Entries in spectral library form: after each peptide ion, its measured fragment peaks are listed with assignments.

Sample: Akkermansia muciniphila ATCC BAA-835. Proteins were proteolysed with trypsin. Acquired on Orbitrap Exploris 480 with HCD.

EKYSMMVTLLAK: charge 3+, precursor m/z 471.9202
[102.055,9] [a1]
[104.053,67] [Imm-M]
[120.081,13]
[129.102,33] [y1-H2O]
[136.076,9] [Imm-Y]
[142.123,10]
[147.112,16] [y1]
[152.109,9]
[157.134,6]
[169.134,7]
[171.113,7]
[175.119,6]
[186.124,32]
[187.144,41]
[201.105,8]
[203.122,6]
[214.118,11]
[215.139,35]
[216.098,49]
[218.150,31] [y2]
[227.176,9]
[229.101,15]
[240.132,7] [b2-H2O]
[258.146,7] [b2]
[296.198,9]
[303.213,7]
[315.168,6]
[328.223,19] [int(TLL)]
[329.183,8]
[331.234,35] [y3]
[371.175,8]
[389.188,9]
[399.257,7] [int(TLLA)]
[416.195,10]
[416.300,10]
[428.248,6]
[440.261,10]
[444.316,27] [y4]
[484.292,6]
[490.230,12] [b4-H2O]
[493.296,100]
[515.290,9]
[515.374,17]
[528.248,8]
[542.280,7]
[542.832,8]
[545.273,6]
[545.365,81] [y5]
[563.285,6]
[603.256,8]
[621.269,20] [b5-H2O]
[639.282,13] [b5]
[644.429,76] [y6]
[650.375,7]
[676.308,6]
[752.311,13] [b6-H2O]
[757.493,39]
[770.317,12] [b6]
[774.367,14]
[775.475,16] [y7]
[831.382,40]
[857.493,7]
[888.539,19]
[985.587,88]
Conf.: high, 99%

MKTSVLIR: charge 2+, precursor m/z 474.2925
[104.053,11] [Imm-M]
[115.087,6]
[116.070,31]
[129.090,4]
[129.102,100]
[136.076,16]
[143.081,23]
[157.098,6]
[158.092,4] [y1-NH3]
[161.092,31]
[171.077,4]
[175.119,24] [y1]
[184.109,6]
[185.092,5]
[189.087,21]
[198.124,5]
[209.092,14]
[226.119,18]
[233.129,13]
[243.118,3] [b2-NH3]
[243.144,11]
[260.143,10] [b2]
[261.122,11]
[271.177,9] [y2-NH3]
[288.203,12] [y2]
[323.172,12]
[332.176,9]
[344.159,4] [b3-NH3]
[356.212,4]
[361.187,5] [b3]
[365.217,19]
[371.698,3]
[387.271,16]
[389.218,6]
[399.764,5] [y7-H2O 2+]
[408.768,11] [y7 2+]
[431.225,6]
[465.282,10] [parent-H2O 2+]
[488.319,14]
[500.358,4] [y4]
[503.262,6]
[511.263,3]
[527.328,4]
[528.276,10]
[545.341,57]
[559.319,6]
[587.389,23] [y5]
[594.285,3]
[607.840,3]
[614.367,11]
[632.373,89]
[642.355,18]
[663.344,6]
[670.432,12] [y6-H2O]
[673.330,3]
[674.323,5]
[688.436,87] [y6]
[691.341,35]
[693.397,4]
[711.413,27]
[729.427,58]
[816.531,13] [y7]
[892.494,4]
[971.531,20]
Conf.: high, 98%

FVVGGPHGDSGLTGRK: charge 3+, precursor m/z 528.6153
[104.053,2]
[110.071,13] [Imm-H]
[120.081,56] [Imm-F]
[129.102,12] [y1-H2O]
[147.112,3] [y1]
[171.149,4] [int(VV-CO)]
[175.119,4]
[199.144,4] [int(VV)]
[201.124,3]
[219.149,62] [a2]
[235.120,2] [int(PH)]
[247.144,22] [b2]
[321.165,3]
[329.192,2]
[349.162,3] [int(GGPH)]
[360.238,2] [y3]
[415.247,2]
[420.234,4]
[446.568,3] [y14 3+]
[448.229,5]
[450.222,2]
[458.254,11]
[461.283,5] [y4]
[484.721,2]
[505.250,2]
[510.736,2]
[512.294,3]
[514.267,6] [y10 2+]
[519.258,4]
[519.750,3]
[520.255,4]
[521.212,1]
[553.787,2] [y11-H2O 2+]
[554.286,2] [y11-NH3 2+]
[555.768,8]
[562.795,8] [y11 2+]
[582.304,2] [y12-H2O 2+]
[590.322,2]
[591.306,13] [y12 2+]
[596.299,5]
[605.303,22]
[610.808,4] [y13-H2O 2+]
[619.816,45] [y13 2+]
[621.300,1]
[631.384,3] [y6]
[643.350,2]
[654.835,3]
[660.346,7] [y14-H2O 2+]
[660.843,7] [y14-NH3 2+]
[661.336,4]
[669.350,100] [y14 2+]
[688.377,2]
[691.035,2]
[718.422,9] [y7]
[718.883,12] [y15 2+]
[759.414,2]
[762.377,3]
[781.413,2]
[829.477,2]
[833.449,4] [y8]
[877.428,2]
[883.399,2]
[890.469,18] [y9]
[1027.531,6] [y10]
Conf.: high, 99%